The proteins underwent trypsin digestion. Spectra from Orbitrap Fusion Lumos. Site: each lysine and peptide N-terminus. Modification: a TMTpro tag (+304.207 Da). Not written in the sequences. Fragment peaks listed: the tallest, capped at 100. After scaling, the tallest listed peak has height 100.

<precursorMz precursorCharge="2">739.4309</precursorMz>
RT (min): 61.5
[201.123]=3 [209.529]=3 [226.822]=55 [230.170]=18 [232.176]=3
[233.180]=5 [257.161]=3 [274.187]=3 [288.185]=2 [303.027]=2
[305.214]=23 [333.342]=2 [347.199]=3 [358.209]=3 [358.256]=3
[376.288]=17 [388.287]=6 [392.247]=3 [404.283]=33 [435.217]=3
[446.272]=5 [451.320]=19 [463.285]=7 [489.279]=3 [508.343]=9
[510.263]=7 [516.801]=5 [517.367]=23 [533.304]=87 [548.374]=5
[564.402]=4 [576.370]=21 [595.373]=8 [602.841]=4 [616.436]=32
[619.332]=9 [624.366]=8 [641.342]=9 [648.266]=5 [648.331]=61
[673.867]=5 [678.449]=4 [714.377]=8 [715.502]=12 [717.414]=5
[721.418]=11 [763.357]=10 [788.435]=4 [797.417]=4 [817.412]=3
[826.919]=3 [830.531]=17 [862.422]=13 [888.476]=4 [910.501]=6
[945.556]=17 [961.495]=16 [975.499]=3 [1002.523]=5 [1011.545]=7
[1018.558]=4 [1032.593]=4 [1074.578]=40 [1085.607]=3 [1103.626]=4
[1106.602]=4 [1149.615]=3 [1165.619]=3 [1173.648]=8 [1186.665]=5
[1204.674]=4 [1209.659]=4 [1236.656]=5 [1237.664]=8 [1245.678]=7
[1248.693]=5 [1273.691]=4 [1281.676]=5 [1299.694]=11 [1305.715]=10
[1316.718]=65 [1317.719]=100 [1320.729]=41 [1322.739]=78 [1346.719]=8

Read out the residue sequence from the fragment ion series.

Converting the precursor at m/z 739.4309 (2+) to neutral mass gives 1476.847 Da.

y series, read from the C-terminus, beginning at water plus a proton (19.018):
y2 274.187: +255.169 = a gap, perhaps R + V
y4 446.272: +172.085 = a gap, perhaps A + T
y5 533.304: +87.032 = S
y6 648.331: +115.027 = D
y7 763.357: +115.026 = D
y8 862.422: +99.065 = V
y9 961.495: +99.073 = V
y10 1074.578: +113.083 = L/I
Gap between the last y ion and the whole peptide (MH+): 403.28 = V with the terminal +304.21

The b ions, taken from the N-terminus, build up from a proton (1.007):
b1 404.283: +403.276 = V with the terminal +304.21
b2 517.367: +113.084 = L/I
b3 616.436: +99.069 = V
b4 715.502: +99.066 = V
b5 830.531: +115.029 = D
b6 945.556: +115.025 = D
b7 1032.593: +87.037 = S
b8 1103.626: +71.033 = A
b9 1204.674: +101.048 = T
Subtracting water and the last b ion from MH+: 255.17 = a gap, perhaps R + V

Partial sequence: VLVVDDSAT{255.169}. L = Leu or Ile.

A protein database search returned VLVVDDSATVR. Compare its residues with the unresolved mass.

VR weighs 255.170, for the gap of 255.169.
Calculated mass 1476.847 Da; observed 1476.847 Da.

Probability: 0.99
Fragment matches: 257.161: y2-NH3, 274.187: y2, 305.214: cleaved tag, 358.209: y3-NH3, 376.288: a1, 404.283: b1, 446.272: y4, 517.367: b2, 533.304: y5, 616.436: b3, 648.331: y6, 715.502: b4, 763.357: y7, 830.531: b5, 862.422: y8, 945.556: b6, 961.495: y9, 1032.593: b7, 1074.578: y10, 1085.607: b8-H2O, 1103.626: b8, 1186.665: b9-H2O, 1204.674: b9